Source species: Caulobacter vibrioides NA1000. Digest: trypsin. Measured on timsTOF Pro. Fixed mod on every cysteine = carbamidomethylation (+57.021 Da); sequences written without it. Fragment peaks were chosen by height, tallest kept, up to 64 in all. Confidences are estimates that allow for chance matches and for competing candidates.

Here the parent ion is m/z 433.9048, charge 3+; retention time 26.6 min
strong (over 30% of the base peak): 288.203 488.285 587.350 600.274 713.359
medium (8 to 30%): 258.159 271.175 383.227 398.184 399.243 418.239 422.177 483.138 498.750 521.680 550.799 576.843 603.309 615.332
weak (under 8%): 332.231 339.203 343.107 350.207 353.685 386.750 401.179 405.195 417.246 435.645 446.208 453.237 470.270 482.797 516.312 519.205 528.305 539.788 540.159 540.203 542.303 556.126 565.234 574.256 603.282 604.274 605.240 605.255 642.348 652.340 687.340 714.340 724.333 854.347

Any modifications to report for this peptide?
None to report.

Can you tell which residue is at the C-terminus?
The residue is arginine (R).

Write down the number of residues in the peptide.
11 residues long.

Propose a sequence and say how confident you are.
* AQREDIVAELR, 99%

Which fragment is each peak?
y2	288.203
y3	417.246
y4	488.285
y5	587.350
b5	600.274
b6	713.359
y2-NH3	271.175
y4-H2O	470.270
internal-RED	401.179